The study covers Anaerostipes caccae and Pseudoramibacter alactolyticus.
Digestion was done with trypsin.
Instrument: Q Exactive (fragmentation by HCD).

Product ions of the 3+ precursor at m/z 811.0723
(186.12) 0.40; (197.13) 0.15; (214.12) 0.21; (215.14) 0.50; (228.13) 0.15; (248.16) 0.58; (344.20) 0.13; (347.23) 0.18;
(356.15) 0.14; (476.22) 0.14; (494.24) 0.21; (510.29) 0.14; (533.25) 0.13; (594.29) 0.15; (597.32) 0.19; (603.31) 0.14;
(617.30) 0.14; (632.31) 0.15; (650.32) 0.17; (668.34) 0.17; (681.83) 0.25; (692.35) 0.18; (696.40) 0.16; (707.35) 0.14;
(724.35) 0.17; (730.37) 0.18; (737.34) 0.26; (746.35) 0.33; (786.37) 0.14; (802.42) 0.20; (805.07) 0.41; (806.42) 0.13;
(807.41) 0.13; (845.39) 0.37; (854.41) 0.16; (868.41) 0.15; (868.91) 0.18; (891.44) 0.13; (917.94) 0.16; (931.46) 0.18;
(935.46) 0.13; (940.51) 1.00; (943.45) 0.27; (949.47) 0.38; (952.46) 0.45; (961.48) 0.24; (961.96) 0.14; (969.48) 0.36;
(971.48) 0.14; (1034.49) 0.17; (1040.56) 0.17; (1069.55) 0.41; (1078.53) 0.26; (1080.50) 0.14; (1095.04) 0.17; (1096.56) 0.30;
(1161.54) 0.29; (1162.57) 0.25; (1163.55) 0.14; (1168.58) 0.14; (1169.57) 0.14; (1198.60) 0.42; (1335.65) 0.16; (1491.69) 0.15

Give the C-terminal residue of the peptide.
Lysine (K).

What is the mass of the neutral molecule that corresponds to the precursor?
The value is 2430.195 Da, the product of (m/z − 1.00728) and 3.

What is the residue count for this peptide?
Its length is 22 residues.

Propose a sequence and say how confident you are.
EIGGHGVGLEFHEEPFVSYVTK (0.99)

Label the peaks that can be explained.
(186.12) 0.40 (?); (197.13) 0.15 (?); (214.12) 0.21 (int(GVG)); (215.14) 0.50 (a2); (228.13) 0.15 (int(IGG)); (248.16) 0.58 (y2); (344.20) 0.13 (int(PFV)); (347.23) 0.18 (y3);
(356.15) 0.14 (int(EEP)); (476.22) 0.14 (b5-H2O); (494.24) 0.21 (b5); (510.29) 0.14 (y4); (533.25) 0.13 (b6-H2O); (594.29) 0.15 (int(PFVSY)); (597.32) 0.19 (y5); (603.31) 0.14 (?);
(617.30) 0.14 (b12++); (632.31) 0.15 (b7-H2O); (650.32) 0.17 (b7); (668.34) 0.17 (y11++); (681.83) 0.25 (b13++); (692.35) 0.18 (?); (696.40) 0.16 (y6); (707.35) 0.14 (b8);
(724.35) 0.17 (?); (730.37) 0.18 (?); (737.34) 0.26 (b14-H2O++); (746.35) 0.33 (b14++); (786.37) 0.14 (?); (802.42) 0.20 (b9-H2O); (805.07) 0.41 (precursor-H2O+++); (806.42) 0.13 (?);
(807.41) 0.13 (?); (845.39) 0.37 (?); (854.41) 0.16 (y14-NH3++); (868.41) 0.15 (b16++); (868.91) 0.18 (b16++ isotope); (891.44) 0.13 (y15++); (917.94) 0.16 (b17++); (931.46) 0.18 (b10-H2O);
(935.46) 0.13 (?); (940.51) 1.00 (y8); (943.45) 0.27 (?); (949.47) 0.38 (b10); (952.46) 0.45 (b18-H2O++); (961.48) 0.24 (b18++); (961.96) 0.14 (?); (969.48) 0.36 (y17++);
(971.48) 0.14 (?); (1034.49) 0.17 (?); (1040.56) 0.17 (?); (1069.55) 0.41 (y9); (1078.53) 0.26 (b11-H2O); (1080.50) 0.14 (?); (1095.04) 0.17 (y20++); (1096.56) 0.30 (b11);
(1161.54) 0.29 (?); (1162.57) 0.25 (?); (1163.55) 0.14 (?); (1168.58) 0.14 (?); (1169.57) 0.14 (?); (1198.60) 0.42 (y10); (1335.65) 0.16 (y11); (1491.69) 0.15 (b14)

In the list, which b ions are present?
b5, b7, b8, b10, b11, b12, b13, b14, b16, b17 and b18.

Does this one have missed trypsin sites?
It has none.

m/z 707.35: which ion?
The peak at m/z 707.35 is assigned to b8, which represents the first 8 residues (EIGGHGVG), charge 1+.

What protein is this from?
Methionine aminopeptidase (map, B0MJD9, Anaerostipes caccae), residues 207 to 228.